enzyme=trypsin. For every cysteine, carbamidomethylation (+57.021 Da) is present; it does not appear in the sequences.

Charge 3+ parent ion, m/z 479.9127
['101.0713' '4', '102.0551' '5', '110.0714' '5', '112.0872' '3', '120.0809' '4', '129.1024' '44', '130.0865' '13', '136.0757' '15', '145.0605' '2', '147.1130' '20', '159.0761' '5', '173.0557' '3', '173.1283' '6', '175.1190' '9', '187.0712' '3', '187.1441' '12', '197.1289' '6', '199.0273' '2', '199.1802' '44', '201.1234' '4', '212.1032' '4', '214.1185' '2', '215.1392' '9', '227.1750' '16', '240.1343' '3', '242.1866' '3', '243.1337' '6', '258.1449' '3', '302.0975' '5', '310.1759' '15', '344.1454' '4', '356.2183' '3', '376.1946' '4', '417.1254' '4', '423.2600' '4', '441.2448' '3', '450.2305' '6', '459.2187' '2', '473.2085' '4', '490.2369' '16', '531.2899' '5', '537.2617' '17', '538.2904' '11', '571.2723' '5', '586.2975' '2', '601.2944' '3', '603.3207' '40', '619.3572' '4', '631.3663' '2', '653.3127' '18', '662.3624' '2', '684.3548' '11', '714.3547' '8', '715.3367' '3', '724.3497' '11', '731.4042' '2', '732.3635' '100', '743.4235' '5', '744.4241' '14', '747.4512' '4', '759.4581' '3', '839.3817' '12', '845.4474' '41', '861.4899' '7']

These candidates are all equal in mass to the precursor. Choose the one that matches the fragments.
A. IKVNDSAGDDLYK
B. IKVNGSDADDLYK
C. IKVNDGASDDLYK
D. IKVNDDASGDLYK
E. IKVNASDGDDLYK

It's B: IKVNGSDADDLYK. Matching the b and y ions to the spectrum gives 6 for A, 8 for B, 6 for C, 5 for D and 6 for E.

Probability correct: 99%
Assigned peaks: y1+ 147.1130, y2+ 310.1759, y3+ 423.2600, y4+ 538.2904, y5+ 653.3127, y6+ 724.3497, y7+ 839.3817, b2+ 242.1866, y1-H2O+ 129.1024, y1-NH3+ 130.0865, Y immonium 136.0757
Another precursor seems to contribute: ILELNSNR/2 at m/z 479.77, with y1+ 175.1190, b2+ 227.1750, b3+ 356.2183, y3+ 376.1946, y4+ 490.2369, y5+ 603.3207, y6+ 732.3635, y7+ 845.4474